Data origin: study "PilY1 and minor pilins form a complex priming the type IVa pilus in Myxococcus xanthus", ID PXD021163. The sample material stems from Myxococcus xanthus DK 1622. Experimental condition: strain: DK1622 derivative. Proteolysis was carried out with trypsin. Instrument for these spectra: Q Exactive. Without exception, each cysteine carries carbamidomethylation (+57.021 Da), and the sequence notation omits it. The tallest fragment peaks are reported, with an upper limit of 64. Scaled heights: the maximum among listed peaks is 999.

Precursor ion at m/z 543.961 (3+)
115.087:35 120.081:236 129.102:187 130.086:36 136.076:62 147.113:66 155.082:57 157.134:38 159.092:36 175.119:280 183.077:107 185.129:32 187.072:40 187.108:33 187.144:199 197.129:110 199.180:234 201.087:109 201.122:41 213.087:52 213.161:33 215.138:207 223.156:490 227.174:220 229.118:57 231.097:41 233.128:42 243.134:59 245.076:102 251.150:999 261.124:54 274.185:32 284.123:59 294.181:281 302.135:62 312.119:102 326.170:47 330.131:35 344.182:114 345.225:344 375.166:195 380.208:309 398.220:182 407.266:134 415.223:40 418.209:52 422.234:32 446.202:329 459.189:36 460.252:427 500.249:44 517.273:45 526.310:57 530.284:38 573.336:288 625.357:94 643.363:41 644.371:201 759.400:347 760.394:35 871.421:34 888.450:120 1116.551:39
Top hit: LLVSTEVEDALDAVR
Match confidence: 99%
Close rivals: -
Chemical formula: C70H120N18O26
Calculated monoisotopic mass: 1628.8621 Da
Share of listed intensity explained: 35%
Bond coverage: 11 of 14
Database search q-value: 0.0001
Protein match: histidine kinase (MXAN_0712, Q1DEE3)
Location: 1590-1604
Matched peaks: [(460.25, "y4"), (759.40, "y7"), (345.23, "y3"), (380.21, "y7++"), (573.34, "y5"), (175.12, "y1"), (199.18, "a2"), (227.17, "b2"), (644.37, "y6"), (888.45, "y8"), (625.36, "b6-H2O"), (643.36, "b6"), (1116.55, "y10"), (871.42, "y8-NH3"), (274.19, "y2")]